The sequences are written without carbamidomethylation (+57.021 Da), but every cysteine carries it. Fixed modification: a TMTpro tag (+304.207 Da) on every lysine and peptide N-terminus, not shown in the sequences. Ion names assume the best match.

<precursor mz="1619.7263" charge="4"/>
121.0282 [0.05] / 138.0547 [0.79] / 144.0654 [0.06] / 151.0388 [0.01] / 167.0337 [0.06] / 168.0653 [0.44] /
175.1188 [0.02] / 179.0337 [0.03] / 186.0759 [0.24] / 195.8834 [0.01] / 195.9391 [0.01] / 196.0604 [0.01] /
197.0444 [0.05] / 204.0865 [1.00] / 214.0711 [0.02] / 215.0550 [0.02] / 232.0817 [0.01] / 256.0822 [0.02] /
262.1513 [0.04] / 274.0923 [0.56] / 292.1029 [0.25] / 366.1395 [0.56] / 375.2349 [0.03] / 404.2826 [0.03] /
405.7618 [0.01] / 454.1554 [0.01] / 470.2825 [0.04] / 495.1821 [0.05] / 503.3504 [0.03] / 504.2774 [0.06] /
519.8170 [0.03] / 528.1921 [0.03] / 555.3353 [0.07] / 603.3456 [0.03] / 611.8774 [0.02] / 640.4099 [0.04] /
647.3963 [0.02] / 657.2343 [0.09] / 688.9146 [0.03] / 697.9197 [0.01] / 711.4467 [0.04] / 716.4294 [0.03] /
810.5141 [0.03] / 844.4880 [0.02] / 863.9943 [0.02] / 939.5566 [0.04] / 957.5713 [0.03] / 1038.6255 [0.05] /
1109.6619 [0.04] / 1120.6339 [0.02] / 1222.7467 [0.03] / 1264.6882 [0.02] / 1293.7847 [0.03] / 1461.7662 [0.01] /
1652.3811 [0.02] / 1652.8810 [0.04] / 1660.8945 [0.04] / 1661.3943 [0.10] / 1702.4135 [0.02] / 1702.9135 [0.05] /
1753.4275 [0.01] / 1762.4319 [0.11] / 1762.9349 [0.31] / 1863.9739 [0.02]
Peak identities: 175.1188 (y1) | 262.1513 (y2) | 375.2349 (y3) | 504.2774 (y4) | 603.3456 (y5) | 716.4294 (y6) | 844.4880 (y7) | 957.5713 (y8) | 1120.6339 (y9) | 1264.6882 (y11) | 404.2826 (b1) | 503.3504 (b2) | 640.4099 (b3) | 711.4467 (b4) | 810.5141 (b5) | 405.7618 (b5^2) | 939.5566 (b6) | 470.2825 (b6^2) | 1038.6255 (b7) | 519.8170 (b7^2) | 1109.6619 (b8) | 555.3353 (b8^2) | 1222.7467 (b9) | 611.8774 (b9^2) | 1293.7847 (b10) | 647.3963 (b10^2) | 697.9197 (b11^2) | 863.9943 (b14^2) | 688.9146 (b11-18^2) | 138.0547 (ox HexNAc fragment) | 144.0654 (ox HexNAc fragment) | 168.0653 (ox HexNAc-2H2O) | 186.0759 (ox HexNAc-H2O) | 204.0865 (ox HexNAc) | 274.0923 (ox NeuAc-H2O) | 292.1029 (ox NeuAc) | 366.1395 (ox HexHexNAc) | 528.1921 (ox Hex2HexNAc) | 657.2343 (ox HexHexNAcNeuAc) | 1660.8945 (Y0^2) | 1762.4319 (Y1^2) | 1863.9739 (Y2^2) | 1661.3943 (Y0^2 M+1) | 1762.9349 (Y1^2 M+1)
Proposed sequence: VVHAVEVALATFNAESNGSYLQLVEISR plus an N-glycan near 3155 Da; its composition is open (probable)
Neutral mass: 6474.876 Da

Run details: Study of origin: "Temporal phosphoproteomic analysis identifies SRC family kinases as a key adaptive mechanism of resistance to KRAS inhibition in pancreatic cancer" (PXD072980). The biological material was derived from Homo sapiens. Conditions of this sample: strain: Panc 04.03; material: pancreatic cancer cells. Cleaved with trypsin. Acquisition: HCD on Orbitrap Exploris 480.